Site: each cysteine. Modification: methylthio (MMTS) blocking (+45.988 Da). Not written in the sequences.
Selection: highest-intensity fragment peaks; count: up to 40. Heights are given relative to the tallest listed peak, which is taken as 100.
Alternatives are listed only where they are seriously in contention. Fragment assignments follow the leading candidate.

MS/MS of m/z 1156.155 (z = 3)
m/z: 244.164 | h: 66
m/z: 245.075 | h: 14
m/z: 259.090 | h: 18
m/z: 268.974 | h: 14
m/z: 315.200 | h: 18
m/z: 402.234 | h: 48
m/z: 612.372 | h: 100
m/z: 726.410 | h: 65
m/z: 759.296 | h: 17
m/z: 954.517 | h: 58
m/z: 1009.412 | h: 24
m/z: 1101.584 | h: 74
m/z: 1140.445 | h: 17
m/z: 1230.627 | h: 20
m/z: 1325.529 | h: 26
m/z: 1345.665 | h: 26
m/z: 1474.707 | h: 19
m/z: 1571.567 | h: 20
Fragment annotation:
  244.164 y2+
  315.200 y3+
  402.234 y4+
  612.372 y6+
  726.410 y7+
  954.517 y9+
  1101.584 y10+
  1230.627 y11+
  1345.665 y12+
  1474.707 y13+
  1009.412 b8+
  1140.445 b9+
  1325.529 b11+
  245.075 int ED
  259.090 int EE
Peptide candidates:
  KYNDTEEEMNAMDYEEEDEFDLNPISAPK - 90%
Calculated monoisotopic mass: 3465.4388 Da
Share of listed intensity explained: 92%
Protein: Peptide transporter PTR2 (PTR2, P32901)
Location: 554-582
Taxon: Saccharomyces cerevisiae
Precursor neutral mass: 3465.443 Da
Order not shown by the fragments: K1-E8, N10-A11, M12-E16, D21-L22, P24-I25, P28-K29

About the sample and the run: Biological source: Saccharomyces cerevisiae. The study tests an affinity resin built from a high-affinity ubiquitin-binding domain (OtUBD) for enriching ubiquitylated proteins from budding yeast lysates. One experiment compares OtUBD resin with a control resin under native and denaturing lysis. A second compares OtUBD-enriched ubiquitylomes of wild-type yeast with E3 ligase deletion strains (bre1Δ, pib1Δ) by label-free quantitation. Recorded for this sample: material: whole cell lysate, affinity pulldown eluate; medium: YPD; time: mid-exponential phase. Proteins were proteolysed with trypsin. Mass spectrometer used: Q Exactive.